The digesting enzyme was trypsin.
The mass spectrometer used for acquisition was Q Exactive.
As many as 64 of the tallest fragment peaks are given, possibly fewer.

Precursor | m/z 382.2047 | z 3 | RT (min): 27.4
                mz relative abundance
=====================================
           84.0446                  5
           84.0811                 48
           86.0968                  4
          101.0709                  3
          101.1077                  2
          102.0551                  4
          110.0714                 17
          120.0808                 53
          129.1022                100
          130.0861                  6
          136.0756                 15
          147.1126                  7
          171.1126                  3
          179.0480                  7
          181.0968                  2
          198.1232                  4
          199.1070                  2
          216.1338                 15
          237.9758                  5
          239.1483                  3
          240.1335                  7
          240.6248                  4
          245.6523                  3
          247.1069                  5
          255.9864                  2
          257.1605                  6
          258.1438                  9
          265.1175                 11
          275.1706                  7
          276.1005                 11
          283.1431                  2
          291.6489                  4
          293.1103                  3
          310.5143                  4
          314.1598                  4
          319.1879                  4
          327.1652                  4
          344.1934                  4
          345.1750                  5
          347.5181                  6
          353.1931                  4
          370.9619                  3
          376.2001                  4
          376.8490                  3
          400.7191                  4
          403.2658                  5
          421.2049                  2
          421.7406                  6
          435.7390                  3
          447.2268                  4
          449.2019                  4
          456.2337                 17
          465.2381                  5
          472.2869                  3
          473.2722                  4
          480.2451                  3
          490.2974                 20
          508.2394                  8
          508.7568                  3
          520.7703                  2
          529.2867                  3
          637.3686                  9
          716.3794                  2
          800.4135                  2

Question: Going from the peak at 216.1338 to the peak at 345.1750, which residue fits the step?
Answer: A difference of 129.0412 is observed; it matches glutamate (E), residue mass 129.0426.

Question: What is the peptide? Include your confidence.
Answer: SKEYFSKQK 99%

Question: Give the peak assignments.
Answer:
129.1022	y1-18
120.0808	Imm-F
84.0811	Imm-K-17
490.2974	y4
456.2337	y7-18^2+
216.1338	b2
136.0756	Imm-Y
265.1175	int(EY-28)
258.1438	y2-17
637.3686	y5
508.2394	b4
147.1126	y1
275.1706	y2
257.1605	y2-18
130.0861	y1-17
345.1750	b3
465.2381	y7^2+
403.2658	y3
84.0446	Imm-E-18
376.2001	parent-18^3+
353.1931	y8^3+
327.1652	b3-18
319.1879	y5^2+
198.1232	b2-18
102.0551	Imm-E
344.1934	int(SKQ)
473.2722	y4-17
400.7191	y6^2+
245.6523	y4^2+
101.0709	Imm-Q
472.2869	y4-18
480.2451	a4
293.1103	int(EY)
529.2867	y8^2+
101.1077	Imm-K
421.2049	int(KEY)
520.7703	y8-17^2+
199.1070	b2-17